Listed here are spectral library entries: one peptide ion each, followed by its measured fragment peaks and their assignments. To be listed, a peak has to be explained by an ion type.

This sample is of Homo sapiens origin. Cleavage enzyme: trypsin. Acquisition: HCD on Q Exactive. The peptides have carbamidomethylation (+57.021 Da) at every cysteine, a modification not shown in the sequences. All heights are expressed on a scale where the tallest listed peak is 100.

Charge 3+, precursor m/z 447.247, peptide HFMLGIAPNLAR
110.072	20	imm. H
158.092	3	y1-17
175.119	15	y1
212.102	13	internal PN
229.130	3	y2-17
246.156	7	y2
257.139	10	a2
277.158	7	y5-17^2
285.134	24	b2
285.671	29	y5^2
325.186	7	internal PNL
359.240	13	y3
396.224	3	internal IAPN
398.164	14	b3-18
416.175	10	b3
456.255	10	y4-17
473.283	37	y4
529.259	5	b4
553.308	8	y5-17
558.285	7	a5
570.335	100	y5
586.280	50	b5
641.373	17	y6
671.370	12	a6
699.365	19	b6
770.402	3	b7
Posterior probability: 0.99

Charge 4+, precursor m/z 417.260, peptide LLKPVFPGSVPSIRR
120.081	64	imm. F
155.081	10	internal PG
169.134	14	b3-18^2
175.119	21	y1
197.128	14	internal PV
199.180	18	a2
224.103	8	internal PGS-18
227.175	5	b2
242.113	16	internal PGS
314.698	24	y5^2
323.526	24	y9^3
325.223	9	internal KPV
344.196	9	internal PVF
407.748	10	y7^2
436.259	60	y8^2
454.277	8	internal PSIR
472.291	16	internal KPVF
475.781	5	y9-18^2
476.275	6	y9-17^2
484.785	100	y9^2
551.393	16	b5
558.314	5	y10^2
611.363	22	y5-17
628.389	30	y5
656.380	11	y12^2
698.462	7	b6
854.482	5	y8-17
Posterior probability: 0.99

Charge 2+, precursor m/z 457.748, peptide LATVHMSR
110.072	18	imm. H
157.133	41	a2
175.119	13	y1
185.128	36	b2
237.135	6	internal VH
262.151	12	y2
265.629	54	y4^2
268.165	17	b3-18
269.106	9	internal HM
286.176	18	b3
315.164	11	y5^2
338.183	7	internal TVH
356.682	8	y6-18^2
365.687	16	y6^2
392.200	7	y7-18^2
393.192	40	y3
401.205	18	y7^2
513.223	8	y4-17
530.250	100	y4
629.318	38	y5
730.366	72	y6
801.404	32	y7
Posterior probability: 0.99